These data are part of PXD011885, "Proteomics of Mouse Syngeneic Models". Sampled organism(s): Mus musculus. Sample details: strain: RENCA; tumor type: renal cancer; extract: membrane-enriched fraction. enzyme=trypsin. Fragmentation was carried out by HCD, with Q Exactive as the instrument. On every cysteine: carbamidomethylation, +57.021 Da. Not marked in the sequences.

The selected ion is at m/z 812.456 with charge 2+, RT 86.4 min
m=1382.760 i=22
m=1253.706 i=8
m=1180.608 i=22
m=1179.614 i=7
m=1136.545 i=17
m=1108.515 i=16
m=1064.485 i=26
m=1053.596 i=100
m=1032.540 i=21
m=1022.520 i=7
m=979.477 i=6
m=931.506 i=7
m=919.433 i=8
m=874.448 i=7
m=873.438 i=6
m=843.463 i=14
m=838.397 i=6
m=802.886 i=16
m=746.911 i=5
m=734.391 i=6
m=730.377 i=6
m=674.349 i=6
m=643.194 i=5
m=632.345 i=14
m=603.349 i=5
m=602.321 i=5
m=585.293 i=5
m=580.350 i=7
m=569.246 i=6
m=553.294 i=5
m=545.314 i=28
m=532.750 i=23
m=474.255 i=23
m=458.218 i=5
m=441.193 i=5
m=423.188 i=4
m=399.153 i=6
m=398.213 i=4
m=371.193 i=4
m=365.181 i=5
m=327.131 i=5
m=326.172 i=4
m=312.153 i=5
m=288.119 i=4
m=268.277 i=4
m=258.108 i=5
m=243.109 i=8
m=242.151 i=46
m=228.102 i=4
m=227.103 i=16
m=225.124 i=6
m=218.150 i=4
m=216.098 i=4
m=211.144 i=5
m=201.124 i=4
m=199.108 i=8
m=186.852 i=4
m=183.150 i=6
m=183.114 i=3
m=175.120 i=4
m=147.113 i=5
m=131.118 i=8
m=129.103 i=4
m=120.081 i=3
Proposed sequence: LQESLPILQQPTEK - 99%
Modifications: none
Formula: C72H122N18O24
Calculated mass: 1622.8879 Da
Matched intensity: 41%
Protein: Perilipin-3 (Plin3, Q9DBG5)
Protein positions: 103-116
Labelled peaks: 1053.60 is y9; 242.15 is b2; 474.26 is y4; 1382.76 is y12; 843.46 is y7; 1253.71 is y11; 580.35 is int(PILQQ); 225.12 is b2-NH3; 730.38 is y6; 602.32 is y5; 553.29 is b5-H2O; 458.22 is b4; 746.91 is y13-H2O++; 441.19 is b4-NH3; 585.29 is y5-NH3; 147.11 is y1; 371.19 is b3; 129.10 is y1-H2O